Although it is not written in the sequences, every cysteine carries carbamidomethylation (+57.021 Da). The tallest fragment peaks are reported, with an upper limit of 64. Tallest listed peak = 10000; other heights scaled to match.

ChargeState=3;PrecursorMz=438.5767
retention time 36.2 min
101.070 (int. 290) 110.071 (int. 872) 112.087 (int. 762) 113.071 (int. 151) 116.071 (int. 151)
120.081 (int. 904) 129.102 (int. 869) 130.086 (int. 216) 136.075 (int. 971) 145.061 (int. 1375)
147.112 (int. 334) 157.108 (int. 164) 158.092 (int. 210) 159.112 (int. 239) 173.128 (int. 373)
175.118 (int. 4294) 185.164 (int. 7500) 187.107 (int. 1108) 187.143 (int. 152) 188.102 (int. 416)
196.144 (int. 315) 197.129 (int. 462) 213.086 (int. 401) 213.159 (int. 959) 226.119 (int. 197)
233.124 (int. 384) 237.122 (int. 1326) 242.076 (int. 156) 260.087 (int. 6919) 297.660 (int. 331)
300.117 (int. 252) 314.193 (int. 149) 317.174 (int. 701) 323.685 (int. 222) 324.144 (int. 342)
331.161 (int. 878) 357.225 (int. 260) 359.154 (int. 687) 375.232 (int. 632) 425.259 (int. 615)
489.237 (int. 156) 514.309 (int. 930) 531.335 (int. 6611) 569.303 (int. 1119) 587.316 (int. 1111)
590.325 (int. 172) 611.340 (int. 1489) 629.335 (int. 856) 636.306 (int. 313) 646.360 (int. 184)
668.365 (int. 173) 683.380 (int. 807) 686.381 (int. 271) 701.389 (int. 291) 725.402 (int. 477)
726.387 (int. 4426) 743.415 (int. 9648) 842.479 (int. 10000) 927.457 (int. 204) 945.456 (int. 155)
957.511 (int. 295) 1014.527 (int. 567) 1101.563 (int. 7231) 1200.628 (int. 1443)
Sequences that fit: no peptide assigned
Observed mass: 1312.708 Da

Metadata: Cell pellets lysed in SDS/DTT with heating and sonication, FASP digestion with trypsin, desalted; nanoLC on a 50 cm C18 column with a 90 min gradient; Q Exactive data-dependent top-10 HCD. The protease here was trypsin. MS used: Q Exactive.